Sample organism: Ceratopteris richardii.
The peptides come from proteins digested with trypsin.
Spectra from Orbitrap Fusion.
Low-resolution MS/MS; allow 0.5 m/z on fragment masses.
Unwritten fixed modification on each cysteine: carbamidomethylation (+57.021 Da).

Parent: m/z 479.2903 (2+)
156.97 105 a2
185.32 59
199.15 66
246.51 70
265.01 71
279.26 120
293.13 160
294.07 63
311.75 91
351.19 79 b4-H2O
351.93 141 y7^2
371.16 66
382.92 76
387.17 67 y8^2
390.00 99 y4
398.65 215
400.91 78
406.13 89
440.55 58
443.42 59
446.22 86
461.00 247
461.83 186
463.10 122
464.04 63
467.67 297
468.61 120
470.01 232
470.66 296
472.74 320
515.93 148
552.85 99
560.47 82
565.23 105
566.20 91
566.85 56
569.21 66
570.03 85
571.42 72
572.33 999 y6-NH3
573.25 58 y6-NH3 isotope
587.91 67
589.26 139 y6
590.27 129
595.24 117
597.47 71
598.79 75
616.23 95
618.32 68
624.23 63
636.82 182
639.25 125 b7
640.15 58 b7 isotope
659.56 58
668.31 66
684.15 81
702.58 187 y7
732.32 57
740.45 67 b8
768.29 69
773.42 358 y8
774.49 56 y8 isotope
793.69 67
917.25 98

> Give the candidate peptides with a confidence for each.
- ALALAQATAK [0.99]

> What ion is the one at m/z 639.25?
At m/z 639.25: b7, corresponding to the first 7 residues (ALALAQA), charge 1+.

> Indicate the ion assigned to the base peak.
The m/z 572.33 peak is y6-NH3, meaning the last 6 residues (AQATAK), charge 1+ after loss of ammonia.

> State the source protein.
alpha-amylase (KP509_06G047800, A0A8T2USF4), residues 162 to 171.

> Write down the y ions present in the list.
y4, y6, y7 and y8.